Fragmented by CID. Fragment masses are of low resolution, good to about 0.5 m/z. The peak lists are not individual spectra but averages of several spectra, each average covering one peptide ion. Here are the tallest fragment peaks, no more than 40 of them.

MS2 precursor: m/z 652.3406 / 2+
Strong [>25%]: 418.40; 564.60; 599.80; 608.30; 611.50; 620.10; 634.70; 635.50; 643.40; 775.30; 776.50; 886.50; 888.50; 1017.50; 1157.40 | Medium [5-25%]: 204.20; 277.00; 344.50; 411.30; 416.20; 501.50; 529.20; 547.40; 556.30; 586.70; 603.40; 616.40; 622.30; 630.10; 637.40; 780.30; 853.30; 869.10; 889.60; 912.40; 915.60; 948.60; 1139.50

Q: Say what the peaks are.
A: 418.40: y4, 547.40: y5 +E, 775.30: y7 +DL, 888.50: y8 +I, 1017.50: y9 +E, 416.20: b4, 529.20: b5 +I, 886.50: b8 +DLE, 1157.40: b11 +SAI, 1139.50: b11-H2O, 643.40: parent-H2O^2, 889.60: y8 isotope

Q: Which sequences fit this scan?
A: ASQEIDLESAIK (high)

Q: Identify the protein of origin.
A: Uncharacterized protein C6F6.19 (SPAC6F6.19, C6Y4A5), residues 50 to 61.

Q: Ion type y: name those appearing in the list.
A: y4, y5, y7, y8 and y9.

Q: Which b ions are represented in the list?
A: b4, b5, b8 and b11.

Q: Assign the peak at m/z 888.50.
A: m/z 888.50, ion y8, the last 8 residues (IDLESAIK), charge 1+.